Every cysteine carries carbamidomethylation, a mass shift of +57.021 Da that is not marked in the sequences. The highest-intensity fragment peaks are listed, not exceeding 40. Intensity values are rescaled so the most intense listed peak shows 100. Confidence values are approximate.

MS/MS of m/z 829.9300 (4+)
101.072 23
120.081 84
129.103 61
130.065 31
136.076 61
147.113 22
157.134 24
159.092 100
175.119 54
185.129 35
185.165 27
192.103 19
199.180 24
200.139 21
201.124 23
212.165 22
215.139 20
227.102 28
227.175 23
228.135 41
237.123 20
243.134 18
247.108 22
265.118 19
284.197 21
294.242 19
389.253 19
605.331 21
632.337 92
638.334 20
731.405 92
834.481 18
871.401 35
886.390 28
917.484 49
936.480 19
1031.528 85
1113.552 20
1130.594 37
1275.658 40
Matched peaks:
175.119 → y1 +R
389.253 → y3 +TL
632.337 → y5 +NE
731.405 → y6 +V
917.484 → y7 +W
1031.528 → y8 +N
1130.594 → y9 +V
265.118 → b2 +YT
605.331 → b5 +LNI
247.108 → b2-H2O
237.123 → a2
199.180 → internal IL-CO
200.139 → internal LN-CO
215.139 → internal TL
227.175 → internal IL
228.135 → internal LN
243.134 → internal LE
101.072 → imm(Q)
136.076 → imm(Y)
159.092 → imm(W)
Peptide candidates:
- YTLNILEEIGGGQKVN(deam)DDIIVNWVNETLR (about even)
- YTLNILEEIGGGQ(deam)KVNDDIIVNWVNETLR (less likely)
- YTLNILEEIGGGQKVNDDIIVNWVNETLR at M+1 (less likely)
Protein's organism: Homo sapiens

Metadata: The sample originates from Homo sapiens. Experimental condition: material: peripheral blood mononuclear cells; treatment: untreated control; extract: cytoplasmic proteins; method: LC-MS/MS, Q Exactive. Digestion was done with trypsin. How were the ions fragmented? By HCD.